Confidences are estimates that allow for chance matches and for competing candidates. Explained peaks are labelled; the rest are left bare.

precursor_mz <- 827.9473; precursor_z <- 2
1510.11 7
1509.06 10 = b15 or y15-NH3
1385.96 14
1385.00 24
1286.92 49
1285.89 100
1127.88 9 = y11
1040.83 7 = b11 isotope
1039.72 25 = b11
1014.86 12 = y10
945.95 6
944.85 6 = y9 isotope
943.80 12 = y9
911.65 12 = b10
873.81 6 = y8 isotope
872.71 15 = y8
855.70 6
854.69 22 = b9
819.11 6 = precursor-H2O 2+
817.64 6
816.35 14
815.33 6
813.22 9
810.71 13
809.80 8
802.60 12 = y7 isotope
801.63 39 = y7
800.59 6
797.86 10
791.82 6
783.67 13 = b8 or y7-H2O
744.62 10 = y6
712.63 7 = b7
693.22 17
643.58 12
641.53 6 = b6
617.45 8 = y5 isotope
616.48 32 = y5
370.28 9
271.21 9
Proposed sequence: EADIVIAAAGQPQMIK (prob. 0.99)
Mods: none; Formula: C72H123N19O23S; Theoretical neutral mass: 1653.8760 Da; Precursor error: +2.4 ppm; Share of listed intensity explained: 45%; Backbone bonds with an ion: 7 of 15; Precursor neutral mass: 1653.880 Da

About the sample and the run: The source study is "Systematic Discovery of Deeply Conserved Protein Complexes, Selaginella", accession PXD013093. The sample originates from Selaginella moellendorffii. Recorded for this sample: run type: fraction series; material: green tissue; extract: native protein extract, size exclusion chromatography; fraction: SEC fraction 23. The digestion used trypsin. The peptides were measured on Orbitrap Fusion Lumos. Fragment m/z values are accurate only to about 0.5.